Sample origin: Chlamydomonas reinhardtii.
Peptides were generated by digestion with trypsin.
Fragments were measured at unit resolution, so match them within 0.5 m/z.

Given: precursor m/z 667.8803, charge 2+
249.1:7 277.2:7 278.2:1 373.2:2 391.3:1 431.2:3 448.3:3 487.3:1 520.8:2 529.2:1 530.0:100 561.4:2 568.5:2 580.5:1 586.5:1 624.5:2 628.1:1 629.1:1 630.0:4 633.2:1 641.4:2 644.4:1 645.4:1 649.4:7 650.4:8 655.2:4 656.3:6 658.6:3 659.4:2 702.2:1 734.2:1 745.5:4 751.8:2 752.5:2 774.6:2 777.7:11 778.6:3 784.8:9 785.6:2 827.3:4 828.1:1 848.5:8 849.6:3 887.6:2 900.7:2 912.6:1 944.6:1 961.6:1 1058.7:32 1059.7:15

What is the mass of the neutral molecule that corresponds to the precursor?
1333.746 Da, the result of (m/z minus 1.00728) times 2.

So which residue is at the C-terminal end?
The residue is lysine (K).

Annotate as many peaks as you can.
448.3 -> y4 | 848.5 -> y7 +WTL | 1058.7 -> y9 +PI | 530.0 -> y9^2 | 277.2 -> b2 +YL | 431.2 -> y4-NH3 | 656.3 -> b5-NH3 | 249.1 -> a2 | 849.6 -> y7 13C | 1059.7 -> y9 13C

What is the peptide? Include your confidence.
YLPIWTLGLMK
Confidence: confident, 99%

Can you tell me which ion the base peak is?
m/z 530.0 is y9^2: the last 9 residues (PIWTLGLMK), charge 2+.

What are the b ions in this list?
b2.

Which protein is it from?
COP-II coat subunit (CHLRE_02g091150v5, A0A2K3E191), residues 845 to 855.

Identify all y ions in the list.
y4, y7 and y9.